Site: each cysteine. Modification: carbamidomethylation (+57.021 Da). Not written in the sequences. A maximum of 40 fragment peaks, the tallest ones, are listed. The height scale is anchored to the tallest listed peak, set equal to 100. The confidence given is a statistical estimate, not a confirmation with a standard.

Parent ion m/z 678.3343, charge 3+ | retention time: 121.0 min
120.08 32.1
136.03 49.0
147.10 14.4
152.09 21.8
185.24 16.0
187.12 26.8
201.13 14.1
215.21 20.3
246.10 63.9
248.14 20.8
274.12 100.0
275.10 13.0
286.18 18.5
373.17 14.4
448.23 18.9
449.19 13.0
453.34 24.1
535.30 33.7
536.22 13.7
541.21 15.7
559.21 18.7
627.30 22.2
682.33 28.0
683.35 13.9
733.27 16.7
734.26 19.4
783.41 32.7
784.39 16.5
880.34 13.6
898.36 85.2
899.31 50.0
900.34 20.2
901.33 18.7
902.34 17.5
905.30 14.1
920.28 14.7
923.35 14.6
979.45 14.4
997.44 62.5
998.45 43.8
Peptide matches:
  SWVDAYNSLVDTFSSLTK - 99%
Chemical formula: C92H137N21O31; Calculated monoisotopic mass: 2031.9789 Da; Share of listed intensity explained: 73%; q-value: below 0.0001; Neutral mass: 2031.981 Da; Stretches of unproven order: S1-W2, D4-A5, Y6-S8, S15-L16
Assigned peaks:
mz,ion
147.10,y1
248.14,y2
448.23,y4
535.30,y5
682.33,y6
783.41,y7
898.36,y8
997.44,y9
274.12,b2
373.17,b3
559.21,b5
923.35,b8
979.45,y9-H2O
541.21,b5-H2O
905.30,b8-H2O
246.10,a2
880.34,y16++ or y8-H2O
120.08,imm(F)
136.03,imm(Y)
536.22,y5 isotope
683.35,y6 isotope
784.39,y7 isotope
899.31,y8 isotope
998.45,y9 isotope

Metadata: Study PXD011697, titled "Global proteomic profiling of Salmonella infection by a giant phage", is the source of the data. Organism(s): Salmonella phage SPN3US. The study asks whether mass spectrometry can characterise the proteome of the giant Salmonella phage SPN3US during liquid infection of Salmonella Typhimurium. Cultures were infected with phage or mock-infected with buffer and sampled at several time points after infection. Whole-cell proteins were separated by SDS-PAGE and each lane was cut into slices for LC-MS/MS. Sample conditions: material: cells; medium: M9CA medium with glucose. For digestion, trypsin was used. Instrument of acquisition: Orbitrap Fusion Lumos. MS2 resolution: low (0.5 m/z tolerance).